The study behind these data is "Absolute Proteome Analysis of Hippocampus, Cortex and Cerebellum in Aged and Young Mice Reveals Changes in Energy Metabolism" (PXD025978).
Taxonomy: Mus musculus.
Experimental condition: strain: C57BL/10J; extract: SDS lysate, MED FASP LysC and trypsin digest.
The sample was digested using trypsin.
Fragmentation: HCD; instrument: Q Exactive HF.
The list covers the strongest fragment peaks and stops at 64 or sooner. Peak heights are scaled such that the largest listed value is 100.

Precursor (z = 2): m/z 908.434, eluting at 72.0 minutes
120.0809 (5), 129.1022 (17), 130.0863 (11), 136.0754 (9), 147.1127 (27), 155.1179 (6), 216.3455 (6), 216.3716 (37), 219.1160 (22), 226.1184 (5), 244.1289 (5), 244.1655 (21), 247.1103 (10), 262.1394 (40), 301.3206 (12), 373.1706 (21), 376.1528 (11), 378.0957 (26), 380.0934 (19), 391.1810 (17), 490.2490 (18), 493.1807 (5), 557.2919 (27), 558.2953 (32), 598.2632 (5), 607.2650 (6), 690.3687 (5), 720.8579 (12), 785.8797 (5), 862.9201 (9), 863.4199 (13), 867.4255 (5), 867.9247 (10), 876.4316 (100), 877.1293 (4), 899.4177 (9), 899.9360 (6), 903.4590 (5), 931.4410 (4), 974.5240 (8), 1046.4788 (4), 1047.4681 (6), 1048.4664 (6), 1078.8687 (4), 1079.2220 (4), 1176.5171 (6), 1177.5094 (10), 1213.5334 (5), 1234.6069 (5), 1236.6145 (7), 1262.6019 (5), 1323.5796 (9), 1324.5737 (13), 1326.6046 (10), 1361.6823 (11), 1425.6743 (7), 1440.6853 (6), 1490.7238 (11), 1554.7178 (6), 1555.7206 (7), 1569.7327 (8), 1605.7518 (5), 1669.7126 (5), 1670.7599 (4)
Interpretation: M[Oxidation]VEGFFDRGASIVEDK (99%)
Mods: oxidation on M1
Formula: C79H122N20O27S
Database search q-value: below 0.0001
Source protein: Glutamate dehydrogenase 1, mitochondrial (Glud1, P26443)
Location: 69-84
Residues whose order the peaks leave open: M1-V2, G4-F5, F6-D7, R8-A10
Annotated peaks: y1 at 147.1127, y2 at 262.1394, y3 at 391.1810, y4 at 490.2490, y6 at 690.3687, y9 at 974.5240, y11 at 1236.6145, y13 at 1440.6853, y13++ at 720.8579, y14 at 1569.7327, b2 at 247.1103, b3 at 376.1528, b11 at 1213.5334, b11++ at 607.2650, b12 at 1326.6046, b13 at 1425.6743, b14 at 1554.7178, y1-H2O at 129.1022, y1-NH3 at 130.0863, y2-H2O at 244.1289, y3-H2O at 373.1706, b11-H2O++ at 598.2632, b13-CH4SO at 1361.6823, b14-CH4SO at 1490.7238, b15-CH4SO at 1605.7518, a2 at 219.1160, precursor-CH4SO++ at 876.4316, precursor-H2O++ at 899.4177, imm(F) at 120.0809, b14 13C at 1555.7206